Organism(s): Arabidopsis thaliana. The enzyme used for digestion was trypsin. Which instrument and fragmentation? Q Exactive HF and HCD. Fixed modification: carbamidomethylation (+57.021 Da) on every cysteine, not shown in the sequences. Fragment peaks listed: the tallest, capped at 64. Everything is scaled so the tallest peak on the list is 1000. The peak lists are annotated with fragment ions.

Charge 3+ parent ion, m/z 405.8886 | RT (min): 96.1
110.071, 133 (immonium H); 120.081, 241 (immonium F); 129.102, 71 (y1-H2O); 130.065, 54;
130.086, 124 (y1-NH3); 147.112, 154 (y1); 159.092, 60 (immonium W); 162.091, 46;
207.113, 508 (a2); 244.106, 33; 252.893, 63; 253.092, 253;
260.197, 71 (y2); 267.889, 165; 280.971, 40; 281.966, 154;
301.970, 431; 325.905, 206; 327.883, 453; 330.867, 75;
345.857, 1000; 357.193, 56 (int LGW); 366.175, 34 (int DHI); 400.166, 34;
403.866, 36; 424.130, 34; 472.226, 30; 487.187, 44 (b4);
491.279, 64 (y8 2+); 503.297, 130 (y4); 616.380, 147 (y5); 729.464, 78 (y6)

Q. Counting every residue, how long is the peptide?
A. It contains 10 residues.

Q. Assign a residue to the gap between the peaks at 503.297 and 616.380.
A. Here the gap is 113.083, a match for leucine or isoleucine (L/I) with its residue mass of 113.084.

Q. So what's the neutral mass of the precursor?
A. 1214.644 Da [(m/z − 1.00728) × 3].

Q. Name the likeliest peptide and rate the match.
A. SFDHILGWLK
Posterior probability: 0.99